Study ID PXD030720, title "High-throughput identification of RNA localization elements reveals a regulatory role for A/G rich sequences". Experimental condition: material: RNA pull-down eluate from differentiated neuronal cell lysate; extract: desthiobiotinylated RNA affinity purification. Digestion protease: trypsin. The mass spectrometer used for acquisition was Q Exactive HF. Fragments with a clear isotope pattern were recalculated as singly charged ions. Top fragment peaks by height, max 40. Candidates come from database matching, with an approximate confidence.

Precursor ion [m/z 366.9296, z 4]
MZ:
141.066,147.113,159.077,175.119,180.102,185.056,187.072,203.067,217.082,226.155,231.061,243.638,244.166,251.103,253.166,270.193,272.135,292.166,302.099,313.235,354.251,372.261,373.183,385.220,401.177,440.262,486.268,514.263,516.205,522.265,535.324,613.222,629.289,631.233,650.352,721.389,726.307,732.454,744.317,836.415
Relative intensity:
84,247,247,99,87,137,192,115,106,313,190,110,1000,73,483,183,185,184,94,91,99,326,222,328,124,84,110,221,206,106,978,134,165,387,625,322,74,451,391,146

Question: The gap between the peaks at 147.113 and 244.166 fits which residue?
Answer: The residue mass of proline (P) is 97.053, which matches the gap of 97.053.

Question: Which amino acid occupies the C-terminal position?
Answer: K (lysine).

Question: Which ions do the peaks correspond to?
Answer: [(147.113, "y(1)"), (244.166, "y(2)"), (372.261, "y(3)"), (535.324, "y(4)"), (650.352, "y(5)"), (721.389, "y(6)"), (836.415, "y(7)"), (270.193, "b(2)"), (385.220, "b(3)"), (514.263, "b(4)"), (629.289, "b(5)"), (744.317, "b(6)"), (226.155, "y(2)-H2O"), (354.251, "y(3)-H2O"), (253.166, "b(2)-NH3"), (726.307, "b(6)-H2O"), (486.268, "a(4)"), (159.077, "int. DA-CO"), (187.072, "int. DA"), (203.067, "int. DD-CO"), (231.061, "int. DD"), (272.135, "int. RD"), (292.166, "int. YK"), (302.099, "int. DDA"), (401.177, "int. RDE"), (516.205, "int. RDED")]

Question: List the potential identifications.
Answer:
- LRDEDDADYKPK (99%)

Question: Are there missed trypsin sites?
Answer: 1, located after R2.

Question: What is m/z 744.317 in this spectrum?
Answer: m/z 744.317 represents b(6), namely the first 6 residues (LRDEDD), charge 1+.